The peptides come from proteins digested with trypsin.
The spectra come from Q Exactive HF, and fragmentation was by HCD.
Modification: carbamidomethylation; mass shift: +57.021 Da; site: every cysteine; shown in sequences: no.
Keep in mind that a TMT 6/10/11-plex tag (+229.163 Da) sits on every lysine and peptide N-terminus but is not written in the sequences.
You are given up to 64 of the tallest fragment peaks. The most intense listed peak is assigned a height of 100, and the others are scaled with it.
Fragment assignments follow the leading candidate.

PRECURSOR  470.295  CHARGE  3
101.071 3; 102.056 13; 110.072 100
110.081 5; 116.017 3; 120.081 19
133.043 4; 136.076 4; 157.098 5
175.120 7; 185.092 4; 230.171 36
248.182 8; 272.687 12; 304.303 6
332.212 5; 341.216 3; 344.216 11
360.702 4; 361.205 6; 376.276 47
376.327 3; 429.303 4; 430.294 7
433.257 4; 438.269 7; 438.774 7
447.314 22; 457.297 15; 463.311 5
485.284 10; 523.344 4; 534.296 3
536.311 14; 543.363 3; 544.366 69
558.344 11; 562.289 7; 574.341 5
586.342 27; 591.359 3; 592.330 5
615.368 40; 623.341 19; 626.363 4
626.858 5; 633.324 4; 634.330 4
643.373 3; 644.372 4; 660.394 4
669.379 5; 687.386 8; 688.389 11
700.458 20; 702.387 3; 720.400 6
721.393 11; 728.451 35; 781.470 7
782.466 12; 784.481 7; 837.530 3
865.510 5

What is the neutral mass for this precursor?
1407.863 Da, found by subtracting 1.00728 from the m/z and multiplying the difference by 3.

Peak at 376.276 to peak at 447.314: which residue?
Delta = 71.038; match: alanine (A) (residue mass 71.037).

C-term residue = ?
Lysine (K)

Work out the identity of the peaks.
imm Q: 101.07
imm H: 110.07
whole tag: 230.17
y3++: 272.69
y4++: 341.22
y1: 376.28
y2-H2O: 429.30
b6++: 433.26
y2: 447.31
y3: 544.37
b3: 558.34
b4: 615.37
a5: 700.46
b5: 728.45
b6: 865.51

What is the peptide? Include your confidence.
{"SIQGIHPAK": 0.99}

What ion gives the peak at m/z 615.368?
You are looking at b4 at m/z 615.368, which corresponds to the first 4 residues (SIQG), charge 1+.

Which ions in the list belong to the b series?
b3, b4, b5 and b6.

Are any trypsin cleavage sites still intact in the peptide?
No, none.